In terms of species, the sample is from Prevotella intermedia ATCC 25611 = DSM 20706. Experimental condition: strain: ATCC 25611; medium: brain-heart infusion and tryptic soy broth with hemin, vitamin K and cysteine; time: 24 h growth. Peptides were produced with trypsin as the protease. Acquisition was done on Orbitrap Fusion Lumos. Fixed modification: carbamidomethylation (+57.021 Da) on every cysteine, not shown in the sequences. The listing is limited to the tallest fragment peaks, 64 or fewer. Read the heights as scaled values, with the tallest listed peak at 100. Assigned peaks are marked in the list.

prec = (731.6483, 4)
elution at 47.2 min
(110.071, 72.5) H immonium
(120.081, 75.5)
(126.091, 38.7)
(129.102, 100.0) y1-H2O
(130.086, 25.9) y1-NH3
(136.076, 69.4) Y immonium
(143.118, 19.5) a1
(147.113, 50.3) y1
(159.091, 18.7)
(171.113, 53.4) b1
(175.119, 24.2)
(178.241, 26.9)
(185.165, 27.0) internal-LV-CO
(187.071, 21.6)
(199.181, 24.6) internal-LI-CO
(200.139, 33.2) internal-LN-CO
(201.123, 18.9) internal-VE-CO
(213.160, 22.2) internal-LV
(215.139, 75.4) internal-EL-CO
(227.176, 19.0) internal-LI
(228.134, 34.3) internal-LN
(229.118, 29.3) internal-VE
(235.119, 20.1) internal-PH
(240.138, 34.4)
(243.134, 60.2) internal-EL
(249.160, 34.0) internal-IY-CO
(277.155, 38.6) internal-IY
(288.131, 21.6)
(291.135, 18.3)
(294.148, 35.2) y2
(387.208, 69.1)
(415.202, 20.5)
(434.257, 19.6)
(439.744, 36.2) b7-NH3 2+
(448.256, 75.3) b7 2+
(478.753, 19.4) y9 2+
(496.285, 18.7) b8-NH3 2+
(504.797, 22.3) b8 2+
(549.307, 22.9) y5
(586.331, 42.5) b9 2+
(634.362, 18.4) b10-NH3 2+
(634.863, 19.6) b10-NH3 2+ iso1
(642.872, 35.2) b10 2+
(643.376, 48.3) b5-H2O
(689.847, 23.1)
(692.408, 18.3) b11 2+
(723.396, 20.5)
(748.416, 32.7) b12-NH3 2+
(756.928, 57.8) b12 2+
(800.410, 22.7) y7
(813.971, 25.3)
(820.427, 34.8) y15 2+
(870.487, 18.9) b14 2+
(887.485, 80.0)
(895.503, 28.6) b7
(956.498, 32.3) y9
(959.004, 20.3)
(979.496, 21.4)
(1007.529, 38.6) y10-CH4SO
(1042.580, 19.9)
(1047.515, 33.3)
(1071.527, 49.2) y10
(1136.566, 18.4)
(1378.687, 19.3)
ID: [Acetyl]-KLIYTPHIYLVELNIDGVNHAAIM[Oxidation]K
Match probability: 90%
Competing matches: -
Modified residues: acetylation on the N-terminus and oxidation on M24
Chemical formula: C135H215N33O37S
Monoisotopic mass: 2922.5677 Da
Protein: Large ribosomal subunit protein bL25 (rplY, A0A2M8TU77)
Organism: Prevotella intermedia
Observed mass: 2922.564 Da